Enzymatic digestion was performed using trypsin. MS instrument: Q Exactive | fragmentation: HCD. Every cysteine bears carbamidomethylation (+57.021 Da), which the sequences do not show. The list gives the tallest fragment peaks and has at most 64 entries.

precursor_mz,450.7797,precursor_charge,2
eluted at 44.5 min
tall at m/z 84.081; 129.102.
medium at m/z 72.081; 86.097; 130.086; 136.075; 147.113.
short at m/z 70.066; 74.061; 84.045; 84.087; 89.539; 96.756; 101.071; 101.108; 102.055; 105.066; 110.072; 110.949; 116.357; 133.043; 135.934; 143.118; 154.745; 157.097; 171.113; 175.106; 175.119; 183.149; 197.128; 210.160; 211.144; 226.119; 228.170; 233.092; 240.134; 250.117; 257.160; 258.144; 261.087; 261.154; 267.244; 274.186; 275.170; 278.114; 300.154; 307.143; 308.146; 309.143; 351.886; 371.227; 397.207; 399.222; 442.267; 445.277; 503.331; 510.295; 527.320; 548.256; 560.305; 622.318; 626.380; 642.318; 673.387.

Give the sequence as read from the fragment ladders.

The neutral mass is 899.545 Da for the 2+ precursor at m/z 450.7797.

Beginning at water plus a proton (19.018), read the y ions from the C-terminus:
y1 147.113: +128.095 = K
y2 275.170: +128.057 = Q
y4 445.277: +170.107 = tentatively A + V, or G + L/I, order unknown
y5 560.305: +115.028 = D
y6 673.387: +113.082 = L/I
What remains between the final y ion and the whole peptide (MH+)? 227.17 = tentatively K + V, order unknown

In the b series, reading runs from the N-terminus and begins at a proton (1.007):
b2 228.170: +227.163 = tentatively K + V, order unknown
b ion 527.320: +299.150 = tentatively L/I + W, order unknown
b ion 626.380: +99.060 = V
End of the b ladder to MH+ - H2O: 256.16 = tentatively K + Q, order unknown

Between the cleavages of b 527.320 and y 445.277, by the precursor mass: 71.04 = A

The steps fix {227.163}LDAVQK, where a mass stands for residues that they leave open. Leu and Ile weigh the same, so both are written L.

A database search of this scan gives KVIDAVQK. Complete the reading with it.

Gap 227.163 -> KV (227.163)
Calculated mass 899.544 Da; observed 899.545 Da.

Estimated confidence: near certain, 99%
Peaks accounted for: {"147.113": "y1", "275.170": "y2", "445.277": "y4", "560.305": "y5", "673.387": "y6", "228.170": "b2", "527.320": "b5", "626.380": "b6", "129.102": "y1-H2O", "130.086": "y1-NH3", "257.160": "y2-H2O", "258.144": "y2-NH3", "210.160": "b2-H2O", "211.144": "b2-NH3", "510.295": "b5-NH3", "101.108": "a1", "442.267": "p-NH3++", "300.154": "int IDA", "399.222": "int VIDA", "72.081": "Imm-V", "84.045": "Imm-Q-NH3", "84.081": "Imm-K-NH3", "86.097": "Imm-L/I", "101.071": "Imm-Q"}